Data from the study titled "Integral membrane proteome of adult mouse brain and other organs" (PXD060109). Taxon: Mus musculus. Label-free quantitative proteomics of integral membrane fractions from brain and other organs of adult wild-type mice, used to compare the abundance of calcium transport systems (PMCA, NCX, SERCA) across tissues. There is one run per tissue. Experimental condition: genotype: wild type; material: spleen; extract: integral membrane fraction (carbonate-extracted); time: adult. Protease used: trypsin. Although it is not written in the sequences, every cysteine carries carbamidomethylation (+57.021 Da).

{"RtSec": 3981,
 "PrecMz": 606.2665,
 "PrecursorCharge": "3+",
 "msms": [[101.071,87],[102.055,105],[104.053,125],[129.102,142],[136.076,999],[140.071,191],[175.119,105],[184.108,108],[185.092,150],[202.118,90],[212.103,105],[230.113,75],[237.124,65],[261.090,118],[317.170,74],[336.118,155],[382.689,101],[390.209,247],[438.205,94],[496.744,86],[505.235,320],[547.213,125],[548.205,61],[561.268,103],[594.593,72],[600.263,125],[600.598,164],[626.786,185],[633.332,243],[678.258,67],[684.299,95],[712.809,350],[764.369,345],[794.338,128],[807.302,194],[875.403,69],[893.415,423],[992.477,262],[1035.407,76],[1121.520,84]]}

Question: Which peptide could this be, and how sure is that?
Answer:
1. QTYGDMEVEMKDTNR | 99%

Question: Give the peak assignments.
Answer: 101.071 = a1+, 102.055 = E immonium, 104.053 = M immonium, 136.076 = Y immonium, 175.119 = y1+, 202.118 = a2+, 212.103 = b2-H2O+, 230.113 = b2+, 261.090 = int ME, 317.170 = y5++, 336.118 = int YGD, 382.689 = y6++, 390.209 = y3+, 438.205 = y7-H2O++, 496.744 = y8++, 505.235 = y4+, 547.213 = b5-H2O+, 561.268 = y9++, 600.263 = p-H2O+++, 600.598 = p-H2O+++ isotope, 626.786 = y10++, 633.332 = y5+, 678.258 = b6-H2O+, 684.299 = y11++, 712.809 = y12++, 764.369 = y6+, 794.338 = y13++, 807.302 = b7-H2O+, 875.403 = y7-H2O+, 893.415 = y7+, 992.477 = y8+, 1035.407 = b9-H2O+, 1121.520 = y9+

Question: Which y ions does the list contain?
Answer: y1, y3, y4, y5, y6, y7, y8, y9, y10, y11, y12 and y13.

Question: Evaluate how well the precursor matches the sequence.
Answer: The theoretical value, m/z 606.2662, yields a relative error of +0.5 ppm.

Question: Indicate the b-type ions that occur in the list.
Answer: b2.